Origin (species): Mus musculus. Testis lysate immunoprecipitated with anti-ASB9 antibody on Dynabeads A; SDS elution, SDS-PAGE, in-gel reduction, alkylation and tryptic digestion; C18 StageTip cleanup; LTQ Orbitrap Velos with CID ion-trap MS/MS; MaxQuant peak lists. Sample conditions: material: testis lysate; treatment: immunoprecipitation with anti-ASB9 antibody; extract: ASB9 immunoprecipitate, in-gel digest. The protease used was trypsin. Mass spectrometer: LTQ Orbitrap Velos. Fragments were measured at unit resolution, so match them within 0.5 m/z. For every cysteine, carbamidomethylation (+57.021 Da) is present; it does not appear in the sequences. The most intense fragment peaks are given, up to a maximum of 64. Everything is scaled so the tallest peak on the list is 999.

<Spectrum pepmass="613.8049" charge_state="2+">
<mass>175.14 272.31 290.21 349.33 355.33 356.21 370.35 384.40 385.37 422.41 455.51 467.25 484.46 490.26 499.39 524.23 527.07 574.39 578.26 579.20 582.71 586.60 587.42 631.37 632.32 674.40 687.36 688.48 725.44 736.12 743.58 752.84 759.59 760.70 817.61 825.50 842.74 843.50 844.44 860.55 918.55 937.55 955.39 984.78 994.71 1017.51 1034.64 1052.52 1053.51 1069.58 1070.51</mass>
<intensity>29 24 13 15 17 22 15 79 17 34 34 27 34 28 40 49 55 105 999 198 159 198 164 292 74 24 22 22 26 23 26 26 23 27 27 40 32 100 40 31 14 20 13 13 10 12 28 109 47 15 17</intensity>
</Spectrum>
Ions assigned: y1 at 175.14, y2 at 290.21, y4 at 484.46, y5 at 631.37, y7 at 843.50, y7 2+ at 422.41, b4 at 384.40, b7 at 743.58, b9 at 937.55, b10 at 1052.52, y2-H2O at 272.31, y4-NH3 at 467.25, y7-H2O at 825.50, b6-H2O at 578.26, b7-H2O at 725.44, b10-H2O at 1034.64, a4 at 356.21, b4 M+1 at 385.37, b6-H2O M+1 at 579.20, y5 M+1 at 632.32, y7 M+1 at 844.44, b10 M+1 at 1053.51
ID: GLGRPDFGHDR (near certain, 99%)
Mods: none
Calculated mass: 1225.5952 Da
Share of listed intensity explained: 65%
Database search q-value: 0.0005
Protein: YLP motif-containing protein 1 (Ylpm1, D3YWX2)
Protein positions: 1151-1161
Precursor neutral mass: 1225.595 Da